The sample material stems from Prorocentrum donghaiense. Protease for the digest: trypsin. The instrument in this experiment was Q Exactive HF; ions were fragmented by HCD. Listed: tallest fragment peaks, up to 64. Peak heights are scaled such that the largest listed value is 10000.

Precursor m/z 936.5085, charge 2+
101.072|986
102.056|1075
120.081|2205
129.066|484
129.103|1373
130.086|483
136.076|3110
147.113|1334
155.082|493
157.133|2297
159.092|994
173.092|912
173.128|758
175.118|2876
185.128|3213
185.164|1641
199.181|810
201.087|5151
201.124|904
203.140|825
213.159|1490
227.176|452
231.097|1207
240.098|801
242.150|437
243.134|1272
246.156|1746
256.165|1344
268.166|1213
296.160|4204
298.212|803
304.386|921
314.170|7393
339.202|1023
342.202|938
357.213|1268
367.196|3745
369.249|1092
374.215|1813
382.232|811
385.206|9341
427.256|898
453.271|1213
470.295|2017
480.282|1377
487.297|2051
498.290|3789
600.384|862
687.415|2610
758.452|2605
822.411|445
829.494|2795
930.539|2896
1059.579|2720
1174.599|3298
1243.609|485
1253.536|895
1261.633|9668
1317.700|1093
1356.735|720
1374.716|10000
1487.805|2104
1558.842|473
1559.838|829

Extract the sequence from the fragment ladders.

Since the precursor at m/z 936.5085 has charge 2+, its neutral mass is 1871.002 Da.

Beginning at water plus a proton (19.018), read the y ions from the C-terminus:
y1 175.118: +156.100 = R
y2 246.156: +71.038 = A
y3 374.215: +128.059 = Q
y4 487.297: +113.082 = L/I
y5 600.384: +113.087 = L/I
y6 687.415: +87.031 = S
y7 758.452: +71.037 = A
y8 829.494: +71.042 = A
y9 930.539: +101.045 = T
y10 1059.579: +129.040 = E
y11 1174.599: +115.020 = D
y12 1261.633: +87.034 = S
y13 1374.716: +113.083 = L/I
y14 1487.805: +113.089 = L/I
y15 1558.842: +71.037 = A
The gap from the last y ion to the whole peptide (MH+) is 313.17, which corresponds to residues not identified by this step

Reading the b ions from the N-terminus, with a proton (1.007) as the start:
b2 201.087: +200.080 = a gap that could be A + E, or C + P
b3 314.170: +113.083 = L/I
b4 385.206: +71.036 = A
b5 498.290: +113.084 = L/I

Result: <gap 200.080>LALLSDETAASLLQAR, incomplete where a mass is shown. L stands for leucine or isoleucine, which have the same mass.

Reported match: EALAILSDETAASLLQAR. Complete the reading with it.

The gap of 200.080 is EA, calculated 200.080.
Whole peptide: calculated 1871.000 Da, measured 1871.002.

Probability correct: 0.99
Ions assigned:
101.072	imm. Q
102.056	a1
157.133	int AL-CO
173.092	a2
173.128	int LS-CO
175.118	y1
185.128	int AL
199.181	int IL-CO
201.087	b2
201.124	int LS
227.176	int IL
231.097	int ET
242.150	int LQ
246.156	y2
256.165	int ALA
296.160	b3-H2O
298.212	int LAI
314.170	b3
357.213	a4
367.196	b4-H2O
369.249	int ALAI
374.215	y3
385.206	b4
470.295	a5
480.282	b5-H2O
487.297	y4
498.290	b5
600.384	y5
687.415	y6
758.452	y7
829.494	y8
930.539	y9
1059.579	y10
1174.599	y11
1243.609	y12-H2O
1261.633	y12
1374.716	y13
1487.805	y14
1558.842	y15
1559.838	y15 M+1